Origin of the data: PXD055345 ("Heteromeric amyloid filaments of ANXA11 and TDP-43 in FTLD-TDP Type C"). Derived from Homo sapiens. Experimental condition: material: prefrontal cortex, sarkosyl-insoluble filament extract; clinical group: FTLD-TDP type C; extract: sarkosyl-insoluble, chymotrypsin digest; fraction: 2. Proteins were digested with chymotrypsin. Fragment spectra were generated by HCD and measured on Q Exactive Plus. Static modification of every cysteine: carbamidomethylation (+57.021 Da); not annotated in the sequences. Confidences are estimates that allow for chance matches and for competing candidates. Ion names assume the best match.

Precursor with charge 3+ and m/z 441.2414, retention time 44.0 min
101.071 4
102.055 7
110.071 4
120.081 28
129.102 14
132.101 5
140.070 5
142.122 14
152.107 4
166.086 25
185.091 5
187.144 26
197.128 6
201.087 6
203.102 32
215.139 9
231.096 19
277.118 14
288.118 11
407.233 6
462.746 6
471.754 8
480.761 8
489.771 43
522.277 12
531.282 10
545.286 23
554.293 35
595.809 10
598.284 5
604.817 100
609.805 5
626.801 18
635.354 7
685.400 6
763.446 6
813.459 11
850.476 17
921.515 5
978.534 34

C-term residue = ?
The residue is phenylalanine (F).

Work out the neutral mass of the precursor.
Evaluating 3 × (m/z − 1.00728) gives 1320.702 Da.

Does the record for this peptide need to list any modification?
None to report.

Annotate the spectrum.
604.817 y11^2+, 489.771 y9^2+, 554.293 y10^2+, 978.534 y9, 203.102 int TE-CO, 120.081 imm(F), 187.144 a2, 166.086 y1, 545.286 y10-H2O^2+, 231.096 int TE, 850.476 y7, 277.118 y2-H2O, 288.118 int TEG, 595.809 y11-H2O^2+, 215.139 b2, 480.761 y9-H2O^2+, 635.354 y5, 102.055 imm(E), 763.446 y6, 197.128 b2-H2O, 201.087 int AE, 921.515 y8

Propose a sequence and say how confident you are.
ITEGASKRIAEF
P(correct): 0.99

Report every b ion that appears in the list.
b2.